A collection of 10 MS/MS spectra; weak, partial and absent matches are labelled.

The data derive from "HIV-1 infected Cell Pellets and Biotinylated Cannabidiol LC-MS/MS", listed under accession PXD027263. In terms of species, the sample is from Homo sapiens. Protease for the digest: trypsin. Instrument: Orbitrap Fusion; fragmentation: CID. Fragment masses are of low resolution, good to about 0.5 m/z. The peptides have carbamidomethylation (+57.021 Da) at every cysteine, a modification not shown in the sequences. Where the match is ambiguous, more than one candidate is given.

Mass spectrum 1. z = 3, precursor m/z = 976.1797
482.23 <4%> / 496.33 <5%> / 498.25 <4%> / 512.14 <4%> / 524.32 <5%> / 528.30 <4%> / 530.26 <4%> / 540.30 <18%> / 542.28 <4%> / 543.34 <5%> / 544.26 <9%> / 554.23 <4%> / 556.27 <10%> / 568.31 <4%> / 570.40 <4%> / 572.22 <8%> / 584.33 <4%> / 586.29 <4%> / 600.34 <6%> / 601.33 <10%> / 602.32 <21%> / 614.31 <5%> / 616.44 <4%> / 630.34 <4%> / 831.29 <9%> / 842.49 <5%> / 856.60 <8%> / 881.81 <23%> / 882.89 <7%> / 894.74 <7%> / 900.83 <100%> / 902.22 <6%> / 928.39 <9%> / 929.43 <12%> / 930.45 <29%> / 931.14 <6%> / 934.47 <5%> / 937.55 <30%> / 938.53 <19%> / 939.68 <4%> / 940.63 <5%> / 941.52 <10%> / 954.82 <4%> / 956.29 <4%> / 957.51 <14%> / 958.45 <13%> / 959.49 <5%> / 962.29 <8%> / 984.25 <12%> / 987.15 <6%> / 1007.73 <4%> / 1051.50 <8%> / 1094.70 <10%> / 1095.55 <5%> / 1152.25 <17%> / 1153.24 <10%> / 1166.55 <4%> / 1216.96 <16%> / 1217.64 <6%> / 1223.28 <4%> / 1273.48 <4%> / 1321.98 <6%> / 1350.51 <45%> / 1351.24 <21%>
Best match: IIGPLEDSELFNQ[Deamidated]DDFHLLENIILK
How sure: 35%
Runners-up: IIGPLEDSELFN[Deamidated]QDDFHLLENIILK (prob. 25%); IIGPLEDSELFNQDDFHLLEN[Deamidated]IILK (prob. 20%); IIGPLEDSELFNQDDFHLLENIILK via the M+1 peak (prob. 10%)
Fragment assignments, assuming the first:
mz,ion
900.83,y23+++
1350.51,y23++
937.55,y8-H2O or b9-NH3
930.45,y15++
881.81,y22+++
1216.96,y20++
1051.50,y17++
600.34,y5
842.49,y7

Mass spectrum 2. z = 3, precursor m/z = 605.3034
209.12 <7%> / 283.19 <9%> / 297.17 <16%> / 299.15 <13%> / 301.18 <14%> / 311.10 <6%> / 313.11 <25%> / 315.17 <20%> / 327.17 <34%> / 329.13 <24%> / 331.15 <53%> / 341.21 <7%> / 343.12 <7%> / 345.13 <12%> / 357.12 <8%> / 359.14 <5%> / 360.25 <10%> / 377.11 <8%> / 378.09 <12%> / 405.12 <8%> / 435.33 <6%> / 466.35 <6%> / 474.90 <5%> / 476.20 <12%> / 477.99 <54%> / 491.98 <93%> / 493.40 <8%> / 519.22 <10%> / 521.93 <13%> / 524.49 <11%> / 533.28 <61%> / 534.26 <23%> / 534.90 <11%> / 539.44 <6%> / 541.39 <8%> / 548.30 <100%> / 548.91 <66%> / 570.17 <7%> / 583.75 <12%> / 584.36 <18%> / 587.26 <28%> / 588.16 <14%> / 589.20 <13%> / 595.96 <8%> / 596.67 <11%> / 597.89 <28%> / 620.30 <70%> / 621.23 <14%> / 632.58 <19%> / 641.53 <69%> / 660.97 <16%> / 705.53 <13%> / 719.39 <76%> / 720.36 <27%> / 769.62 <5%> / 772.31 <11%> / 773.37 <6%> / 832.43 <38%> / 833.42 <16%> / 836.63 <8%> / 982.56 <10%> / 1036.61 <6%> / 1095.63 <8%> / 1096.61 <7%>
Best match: AAFHPTM[Oxidation]PLIVSGADDR
How sure: 98%
Fragment assignments:
mz,ion
548.30,b10++
491.98,b9++
719.39,y7
620.30,y6
641.53,b12++
533.28,y5
832.43,y8
597.89,b11++
720.36,y7 iso1
313.11,b6++
534.26,y5 iso1
632.58,b12-H2O++
660.97,b13-H2O++
833.42,y8 iso1
621.23,y6 iso1
705.53,b14++
521.93,y10++
476.20,y4
772.31,b7
524.49,b5
360.25,y7++
982.56,b9
1095.63,b10
405.12,y3
836.63,y15++
1096.61,b10 iso1
435.33,b8++
773.37,b7 iso1
539.44,b10-H2O++

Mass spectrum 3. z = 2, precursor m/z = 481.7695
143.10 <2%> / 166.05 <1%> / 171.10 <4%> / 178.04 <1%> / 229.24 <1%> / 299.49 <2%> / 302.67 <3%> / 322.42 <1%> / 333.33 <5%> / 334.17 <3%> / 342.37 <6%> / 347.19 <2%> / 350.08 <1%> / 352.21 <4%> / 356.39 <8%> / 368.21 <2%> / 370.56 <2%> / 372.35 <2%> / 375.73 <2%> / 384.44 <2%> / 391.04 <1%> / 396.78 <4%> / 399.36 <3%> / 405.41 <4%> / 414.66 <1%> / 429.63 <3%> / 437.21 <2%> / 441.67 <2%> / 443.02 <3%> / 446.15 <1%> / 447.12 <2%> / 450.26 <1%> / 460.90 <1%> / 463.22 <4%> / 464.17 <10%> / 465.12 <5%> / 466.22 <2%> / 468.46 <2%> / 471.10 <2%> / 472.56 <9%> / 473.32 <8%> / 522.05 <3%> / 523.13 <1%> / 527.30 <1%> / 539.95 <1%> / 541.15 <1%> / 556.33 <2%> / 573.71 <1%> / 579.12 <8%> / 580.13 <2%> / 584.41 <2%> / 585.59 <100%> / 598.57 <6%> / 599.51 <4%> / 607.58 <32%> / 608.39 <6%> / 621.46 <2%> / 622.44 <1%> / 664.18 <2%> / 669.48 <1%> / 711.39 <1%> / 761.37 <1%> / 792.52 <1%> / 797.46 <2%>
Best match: GIQKELQF
How sure: 35%
Fragment assignments:
mz,ion
472.56,prec-H2O++
396.78,y6++
171.10,b2
797.46,b7
143.10,a2

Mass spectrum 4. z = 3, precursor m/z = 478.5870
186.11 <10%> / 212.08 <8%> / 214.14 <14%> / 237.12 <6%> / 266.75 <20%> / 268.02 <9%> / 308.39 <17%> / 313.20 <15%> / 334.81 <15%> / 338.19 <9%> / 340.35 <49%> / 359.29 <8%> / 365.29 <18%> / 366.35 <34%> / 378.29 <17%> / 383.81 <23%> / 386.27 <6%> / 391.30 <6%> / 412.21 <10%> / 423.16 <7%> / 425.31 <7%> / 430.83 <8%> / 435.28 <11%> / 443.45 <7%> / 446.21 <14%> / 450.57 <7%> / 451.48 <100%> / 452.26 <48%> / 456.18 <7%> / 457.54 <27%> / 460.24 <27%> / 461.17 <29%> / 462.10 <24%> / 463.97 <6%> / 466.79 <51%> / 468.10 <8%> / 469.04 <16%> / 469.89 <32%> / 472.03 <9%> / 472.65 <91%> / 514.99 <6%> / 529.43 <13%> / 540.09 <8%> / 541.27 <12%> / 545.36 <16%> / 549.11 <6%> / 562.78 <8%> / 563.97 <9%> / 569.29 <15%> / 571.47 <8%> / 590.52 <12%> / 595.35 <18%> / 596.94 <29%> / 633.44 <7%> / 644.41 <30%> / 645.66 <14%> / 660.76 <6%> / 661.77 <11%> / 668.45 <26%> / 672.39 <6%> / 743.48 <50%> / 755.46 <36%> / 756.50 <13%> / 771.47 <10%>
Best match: HVTPPM[Oxidation]SPPDVLK
How sure: 99%
Fragment assignments:
mz,ion
451.48,y8++
472.65,prec-H2O+++
340.35,b6++
755.46,y7
644.41,b12++
668.45,y6
383.81,b7++
266.75,b5++
378.29,y7++
334.81,y6++
756.50,y7 iso1
529.43,b10-H2O++
435.28,b4
338.19,b3
359.29,y3
571.47,y5
237.12,b2
549.11,y10++

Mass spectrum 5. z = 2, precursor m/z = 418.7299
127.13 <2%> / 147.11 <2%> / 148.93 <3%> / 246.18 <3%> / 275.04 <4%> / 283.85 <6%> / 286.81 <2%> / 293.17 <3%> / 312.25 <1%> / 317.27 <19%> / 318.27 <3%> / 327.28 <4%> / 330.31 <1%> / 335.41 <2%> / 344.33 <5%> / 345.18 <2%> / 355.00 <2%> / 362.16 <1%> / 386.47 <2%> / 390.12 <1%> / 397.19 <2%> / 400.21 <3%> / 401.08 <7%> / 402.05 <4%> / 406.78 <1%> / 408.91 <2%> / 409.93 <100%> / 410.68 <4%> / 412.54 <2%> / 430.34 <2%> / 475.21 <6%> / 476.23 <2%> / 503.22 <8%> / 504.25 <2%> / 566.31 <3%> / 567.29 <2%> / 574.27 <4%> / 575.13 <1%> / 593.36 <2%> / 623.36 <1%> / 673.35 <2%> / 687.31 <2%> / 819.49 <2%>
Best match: QDYIAVK
How sure: 99%
Fragment assignments:
mz,ion
409.93,prec-H2O++
317.27,y3
503.22,b4-NH3
574.27,b5-NH3
246.18,y2
593.36,y5
504.25,b4-NH3 iso1
575.13,b5-NH3 iso1

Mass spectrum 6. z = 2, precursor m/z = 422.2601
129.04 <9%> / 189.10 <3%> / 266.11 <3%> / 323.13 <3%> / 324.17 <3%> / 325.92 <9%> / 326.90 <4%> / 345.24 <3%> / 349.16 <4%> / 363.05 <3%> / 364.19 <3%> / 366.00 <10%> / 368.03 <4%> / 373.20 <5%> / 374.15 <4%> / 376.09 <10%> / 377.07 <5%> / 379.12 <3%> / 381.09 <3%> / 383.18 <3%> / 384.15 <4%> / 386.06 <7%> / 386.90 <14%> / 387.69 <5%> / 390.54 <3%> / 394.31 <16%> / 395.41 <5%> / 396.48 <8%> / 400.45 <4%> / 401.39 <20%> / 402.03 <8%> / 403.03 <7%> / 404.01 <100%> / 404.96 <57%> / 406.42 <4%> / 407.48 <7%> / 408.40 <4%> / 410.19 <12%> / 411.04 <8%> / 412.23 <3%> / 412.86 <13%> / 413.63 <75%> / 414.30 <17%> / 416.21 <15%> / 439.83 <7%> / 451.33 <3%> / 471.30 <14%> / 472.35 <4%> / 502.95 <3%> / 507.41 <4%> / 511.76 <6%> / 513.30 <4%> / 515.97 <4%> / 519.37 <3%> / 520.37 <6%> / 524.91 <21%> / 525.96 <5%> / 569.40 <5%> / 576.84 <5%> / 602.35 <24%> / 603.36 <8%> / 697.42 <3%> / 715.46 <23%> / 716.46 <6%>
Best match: KIMPVQK
How sure: 98%
Fragment assignments:
mz,ion
413.63,prec-H2O++
602.35,y5
715.46,y6
471.30,y4
129.04,y1-H2O
603.36,y5 iso1
716.46,y6 iso1
569.40,b5
373.20,b3
472.35,y4 iso1
345.24,a3

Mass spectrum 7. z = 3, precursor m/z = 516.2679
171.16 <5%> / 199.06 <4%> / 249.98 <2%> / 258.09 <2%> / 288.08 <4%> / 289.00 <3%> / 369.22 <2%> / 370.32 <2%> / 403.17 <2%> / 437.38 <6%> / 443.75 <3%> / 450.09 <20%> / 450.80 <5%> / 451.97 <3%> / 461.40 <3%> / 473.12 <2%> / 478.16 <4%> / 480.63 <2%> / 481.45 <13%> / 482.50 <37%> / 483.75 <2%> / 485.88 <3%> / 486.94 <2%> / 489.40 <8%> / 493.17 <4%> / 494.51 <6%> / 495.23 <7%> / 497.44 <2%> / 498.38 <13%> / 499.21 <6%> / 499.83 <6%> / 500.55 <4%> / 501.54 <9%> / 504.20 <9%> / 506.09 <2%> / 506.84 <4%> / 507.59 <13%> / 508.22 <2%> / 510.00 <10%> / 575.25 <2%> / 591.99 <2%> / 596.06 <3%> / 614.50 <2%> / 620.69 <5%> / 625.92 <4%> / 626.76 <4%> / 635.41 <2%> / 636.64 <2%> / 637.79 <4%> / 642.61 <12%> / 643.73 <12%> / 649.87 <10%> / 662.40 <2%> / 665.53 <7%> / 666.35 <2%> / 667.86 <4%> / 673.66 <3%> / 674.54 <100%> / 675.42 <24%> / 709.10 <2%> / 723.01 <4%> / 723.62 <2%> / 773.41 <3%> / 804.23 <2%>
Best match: TPPTM[Oxidation]EEILKNEK via the M+1 peak
How sure: 99%
Fragment assignments:
mz,ion
674.54,y11++
482.50,y12+++
450.09,y11+++
510.00,prec-H2O+++
437.38,y7++
171.16,a2
199.06,b2
723.01,y12++
625.92,y10++
575.25,y9++

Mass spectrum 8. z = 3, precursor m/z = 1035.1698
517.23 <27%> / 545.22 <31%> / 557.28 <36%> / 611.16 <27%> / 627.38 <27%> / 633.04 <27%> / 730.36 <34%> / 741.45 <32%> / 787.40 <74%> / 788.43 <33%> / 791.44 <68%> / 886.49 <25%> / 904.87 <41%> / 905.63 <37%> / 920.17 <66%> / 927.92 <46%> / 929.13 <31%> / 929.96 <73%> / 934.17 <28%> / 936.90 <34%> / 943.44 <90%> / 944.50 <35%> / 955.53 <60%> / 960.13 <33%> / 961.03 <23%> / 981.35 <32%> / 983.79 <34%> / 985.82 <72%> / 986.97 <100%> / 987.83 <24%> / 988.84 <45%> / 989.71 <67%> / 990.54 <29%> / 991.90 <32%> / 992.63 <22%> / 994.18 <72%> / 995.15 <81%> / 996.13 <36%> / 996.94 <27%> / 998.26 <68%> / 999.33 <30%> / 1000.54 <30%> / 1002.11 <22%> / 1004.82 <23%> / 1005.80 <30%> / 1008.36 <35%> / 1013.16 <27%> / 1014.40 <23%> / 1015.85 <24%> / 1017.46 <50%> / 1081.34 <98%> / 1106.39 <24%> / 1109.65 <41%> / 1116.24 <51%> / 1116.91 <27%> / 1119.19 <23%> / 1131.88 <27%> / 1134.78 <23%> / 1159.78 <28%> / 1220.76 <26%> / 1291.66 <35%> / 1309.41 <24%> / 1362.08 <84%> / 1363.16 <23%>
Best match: IQDLTGLDVSTAEELQVANYGVGGQYEPH
How sure: 90%
Fragment assignments:
mz,ion
1081.34,b20++
943.44,y9
1362.08,b26++
787.40,y7
955.53,b9
1109.65,b21++
1291.66,y12
944.50,y9 iso1
730.36,y6
788.43,y7 iso1
741.45,b7
981.35,y18++
545.22,y4
1220.76,y11
886.49,y8
1106.39,y10

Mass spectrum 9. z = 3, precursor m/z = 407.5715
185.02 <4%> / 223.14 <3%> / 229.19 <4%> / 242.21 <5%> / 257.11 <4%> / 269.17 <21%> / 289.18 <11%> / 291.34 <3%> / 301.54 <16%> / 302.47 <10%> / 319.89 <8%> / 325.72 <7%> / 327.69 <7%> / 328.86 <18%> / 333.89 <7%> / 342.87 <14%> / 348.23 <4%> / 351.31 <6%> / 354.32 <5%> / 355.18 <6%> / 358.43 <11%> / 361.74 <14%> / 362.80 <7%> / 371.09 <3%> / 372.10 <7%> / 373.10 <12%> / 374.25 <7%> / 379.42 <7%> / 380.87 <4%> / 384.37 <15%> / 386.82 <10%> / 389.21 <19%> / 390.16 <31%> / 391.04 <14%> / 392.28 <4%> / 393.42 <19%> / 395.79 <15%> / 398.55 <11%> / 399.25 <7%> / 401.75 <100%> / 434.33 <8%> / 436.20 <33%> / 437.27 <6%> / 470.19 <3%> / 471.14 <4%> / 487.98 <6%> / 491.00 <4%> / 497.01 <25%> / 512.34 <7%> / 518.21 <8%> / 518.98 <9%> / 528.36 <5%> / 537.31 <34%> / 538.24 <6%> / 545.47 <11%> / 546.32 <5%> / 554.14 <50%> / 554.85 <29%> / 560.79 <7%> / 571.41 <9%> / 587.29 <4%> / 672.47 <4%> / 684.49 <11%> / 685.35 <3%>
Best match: IDKLTLTFNR
How sure: 99%
Fragment assignments:
mz,ion
401.75,prec-H2O+++
554.14,y9++
537.31,y4
436.20,y3
497.01,y8++
269.17,y4++
393.42,b7++
384.37,b7-H2O++
342.87,b6++
684.49,b6
289.18,y2
571.41,b5
538.24,y4 iso1
437.27,y3 iso1
229.19,b2
685.35,b6 iso1
470.19,b4

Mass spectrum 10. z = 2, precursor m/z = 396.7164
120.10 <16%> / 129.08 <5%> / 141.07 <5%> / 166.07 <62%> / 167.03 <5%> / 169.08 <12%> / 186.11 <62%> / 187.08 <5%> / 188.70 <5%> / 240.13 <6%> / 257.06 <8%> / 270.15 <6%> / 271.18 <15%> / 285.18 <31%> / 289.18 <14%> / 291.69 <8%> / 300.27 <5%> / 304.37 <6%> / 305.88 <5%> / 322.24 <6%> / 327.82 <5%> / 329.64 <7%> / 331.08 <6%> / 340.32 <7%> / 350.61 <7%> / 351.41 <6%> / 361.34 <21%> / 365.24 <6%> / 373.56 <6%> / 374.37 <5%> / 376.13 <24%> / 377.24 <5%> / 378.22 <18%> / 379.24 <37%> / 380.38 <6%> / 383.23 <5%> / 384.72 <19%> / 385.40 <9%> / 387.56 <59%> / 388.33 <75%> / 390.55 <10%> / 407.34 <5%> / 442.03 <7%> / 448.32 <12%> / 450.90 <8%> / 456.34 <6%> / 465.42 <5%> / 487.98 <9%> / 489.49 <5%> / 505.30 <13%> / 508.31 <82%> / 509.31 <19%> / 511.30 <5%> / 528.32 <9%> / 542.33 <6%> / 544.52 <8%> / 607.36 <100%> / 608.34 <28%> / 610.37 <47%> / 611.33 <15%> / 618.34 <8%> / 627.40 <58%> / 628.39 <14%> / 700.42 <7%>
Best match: ANVDKVF
How sure: 98%
Fragment assignments:
mz,ion
607.36,y5
508.31,y4
186.11,b2
166.07,y1
387.56,prec-H2O++
627.40,b6
610.37,b6-NH3
285.18,b3
608.34,y5 iso1
361.34,y6++
509.31,y4 iso1
120.10,imm. F
611.33,b6-NH3 iso1
628.39,b6 iso1
169.08,b2-NH3
528.32,b5
383.23,b4-NH3
511.30,b5-NH3